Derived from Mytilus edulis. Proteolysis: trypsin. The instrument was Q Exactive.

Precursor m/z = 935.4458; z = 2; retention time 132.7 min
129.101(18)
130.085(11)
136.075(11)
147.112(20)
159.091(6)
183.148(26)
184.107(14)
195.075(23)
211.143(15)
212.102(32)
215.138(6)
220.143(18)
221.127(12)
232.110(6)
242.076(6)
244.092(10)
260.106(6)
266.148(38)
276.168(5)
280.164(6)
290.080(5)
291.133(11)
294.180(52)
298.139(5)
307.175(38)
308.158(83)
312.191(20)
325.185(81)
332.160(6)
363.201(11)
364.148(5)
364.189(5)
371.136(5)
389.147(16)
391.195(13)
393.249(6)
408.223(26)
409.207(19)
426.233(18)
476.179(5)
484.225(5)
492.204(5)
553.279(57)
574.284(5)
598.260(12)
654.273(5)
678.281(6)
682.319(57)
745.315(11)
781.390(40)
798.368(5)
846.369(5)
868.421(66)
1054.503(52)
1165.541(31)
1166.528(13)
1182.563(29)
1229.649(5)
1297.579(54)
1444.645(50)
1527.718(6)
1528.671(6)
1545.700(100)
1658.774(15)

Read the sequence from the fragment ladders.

A precursor at m/z 935.4458 with charge 2+ means a neutral mass of 1868.877 Da.

y ladder as read from the C-terminus, with water plus a proton (19.018) as the base:
y1 147.112: +128.094 = K
y2 294.180: +147.068 = F
y3 393.249: +99.069 = V
y4 553.279: +160.030 = C(+57.02)
y5 682.319: +129.040 = E
y6 781.390: +99.071 = V
y7 868.421: +87.031 = S
y8 1054.503: +186.082 = W
y9 1182.563: +128.060 = Q
y10 1297.579: +115.016 = D
y11 1444.645: +147.066 = F
y12 1545.700: +101.055 = T
y13 1658.774: +113.074 = L/I
Last y ion to MH+: 211.11 = possibly N + P (order not shown)

b ladder from the N-terminus, baseline proton = 1.007:
b2 212.102: +211.095 = possibly N + P (order not shown)
b3 325.185: +113.083 = L/I
b4 426.233: +101.048 = T

Together the steps give <211.095>LTFDQWSVEC[Carbamidomethyl]VFK, with each open stretch written as its mass. Each L may be isoleucine.

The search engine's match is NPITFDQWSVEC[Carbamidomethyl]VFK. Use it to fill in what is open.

NP weighs 211.096, for the gap of 211.095.
Whole peptide: calculated 1868.877 Da, measured 1868.877.

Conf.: high, 99%
What each peak is: 129.101 y(1)-H2O; 130.085 y(1)-NH3; 147.112 y(1); 159.091 imm. W; 183.148 internal PI-CO; 184.107 a(2); 195.075 b(2)-NH3; 211.143 internal PI; 212.102 b(2); 215.138 internal IT; 232.110 internal C[Carbamidomethyl]V-CO; 244.092 internal DQ; 260.106 internal C[Carbamidomethyl]V; 276.168 y(2)-H2O; 290.080 internal EC[Carbamidomethyl]; 294.180 y(2); 307.175 b(3)-H2O; 308.158 b(3)-NH3; 312.191 internal PIT; 325.185 b(3); 364.148 internal TFD; 371.136 internal VEC[Carbamidomethyl]-H2O; 389.147 internal VEC[Carbamidomethyl]; 393.249 y(3); 408.223 b(4)-H2O; 409.207 b(4)-NH3; 426.233 b(4); 476.179 internal SVEC[Carbamidomethyl]; 492.204 internal TFDQ; 553.279 y(4); 574.284 internal PITFD; 682.319 y(5); 781.390 y(6); 798.368 b(7)-H2O; 868.421 y(7); 1054.503 y(8); 1165.541 y(9)-NH3; 1182.563 y(9); 1297.579 y(10); 1444.645 y(11); 1528.671 y(12)-NH3; 1545.700 y(12); 1658.774 y(13)